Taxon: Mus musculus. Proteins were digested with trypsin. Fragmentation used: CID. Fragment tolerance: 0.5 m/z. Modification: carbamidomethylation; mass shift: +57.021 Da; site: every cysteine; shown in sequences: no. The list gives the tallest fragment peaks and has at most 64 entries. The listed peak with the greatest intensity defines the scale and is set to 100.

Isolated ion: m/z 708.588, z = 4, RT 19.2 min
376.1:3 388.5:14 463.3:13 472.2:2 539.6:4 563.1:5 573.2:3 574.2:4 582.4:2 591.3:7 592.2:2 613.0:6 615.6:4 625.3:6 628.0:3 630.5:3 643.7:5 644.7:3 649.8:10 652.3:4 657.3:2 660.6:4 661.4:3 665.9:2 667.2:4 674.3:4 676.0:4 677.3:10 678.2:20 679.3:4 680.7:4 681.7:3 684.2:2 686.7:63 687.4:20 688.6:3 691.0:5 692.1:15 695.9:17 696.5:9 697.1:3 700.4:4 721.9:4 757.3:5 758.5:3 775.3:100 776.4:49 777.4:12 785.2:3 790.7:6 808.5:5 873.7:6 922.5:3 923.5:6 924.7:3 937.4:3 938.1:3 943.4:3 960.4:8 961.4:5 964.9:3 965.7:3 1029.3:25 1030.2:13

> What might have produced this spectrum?
GRPQGPSQDSSRHPQAGQGQPSQSGSGR
Conf.: high
Alternative assignments: nothing close

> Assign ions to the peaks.
376.1 → y4
388.5 → y8++
463.3 → y5
591.3 → y6
592.2 → y6 isotope
678.2 → y7
679.3 → y7 isotope
686.7 → b20+++
695.9 → b13++
775.3 → y8
776.4 → y8 isotope
923.5 → b9
924.7 → b9 isotope
960.4 → y10
961.4 → y10 isotope
1029.3 → b20++

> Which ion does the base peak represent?
At m/z 775.3: y8, corresponding to the last 8 residues (PSQSGSGR), charge 1+.